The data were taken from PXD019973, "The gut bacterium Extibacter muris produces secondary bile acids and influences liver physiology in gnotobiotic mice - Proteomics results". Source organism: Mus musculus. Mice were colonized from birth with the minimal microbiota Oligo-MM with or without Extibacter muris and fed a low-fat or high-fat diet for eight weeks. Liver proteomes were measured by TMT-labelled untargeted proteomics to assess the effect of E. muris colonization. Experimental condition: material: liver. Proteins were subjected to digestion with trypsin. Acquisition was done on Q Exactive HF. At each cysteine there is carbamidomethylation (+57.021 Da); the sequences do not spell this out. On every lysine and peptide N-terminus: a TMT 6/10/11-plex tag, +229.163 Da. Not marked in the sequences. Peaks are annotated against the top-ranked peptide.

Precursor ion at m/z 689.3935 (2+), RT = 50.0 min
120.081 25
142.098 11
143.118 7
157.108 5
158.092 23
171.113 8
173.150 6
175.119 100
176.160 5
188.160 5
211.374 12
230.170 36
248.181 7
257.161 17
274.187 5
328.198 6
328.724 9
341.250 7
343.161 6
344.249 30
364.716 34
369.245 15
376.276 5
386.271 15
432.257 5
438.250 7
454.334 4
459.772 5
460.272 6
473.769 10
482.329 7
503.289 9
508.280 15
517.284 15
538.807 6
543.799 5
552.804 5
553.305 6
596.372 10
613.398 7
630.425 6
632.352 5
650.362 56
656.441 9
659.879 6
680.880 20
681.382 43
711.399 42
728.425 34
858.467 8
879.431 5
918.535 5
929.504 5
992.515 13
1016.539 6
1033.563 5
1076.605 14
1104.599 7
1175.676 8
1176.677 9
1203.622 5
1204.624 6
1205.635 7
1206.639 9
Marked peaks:
* 120.081 = immonium F
* 143.118 = internal AV-CO
* 157.108 = y1-H2O+
* 158.092 = y1-NH3+
* 171.113 = internal AV
* 175.119 = y1+
* 230.170 = whole tag
* 257.161 = y2-NH3+
* 274.187 = y2+
* 328.198 = y3-NH3+
* 343.161 = internal LND
* 386.271 = b1+
* 432.257 = y4+
* 438.250 = b5++
* 473.769 = b6++
* 482.329 = b2-NH3+
* 503.289 = y5+
* 508.280 = b7-H2O++
* 517.284 = b7++
* 543.799 = b8-H2O++
* 552.804 = b8++
* 553.305 = b8++ 13C
* 596.372 = b3-NH3+
* 613.398 = b3+
* 632.352 = y6-H2O+
* 650.362 = y6+
* 680.880 = precursor-NH3++
* 711.399 = b4-NH3+
* 728.425 = b4+
* 858.467 = b5-NH3+
* 879.431 = y8+
* 929.504 = b6-NH3+
* 992.515 = y9+
* 1016.539 = b7-NH3+
* 1033.563 = b7+
* 1076.605 = a8+
* 1104.599 = b8+
Putative peptide: RLNDFASAVR
How sure: confident, 99%
Monoisotopic mass: 1376.7727 Da; Explained intensity: 67%; Bond coverage: 9 of 9; Species: Mus musculus; Observed mass: 1376.772 Da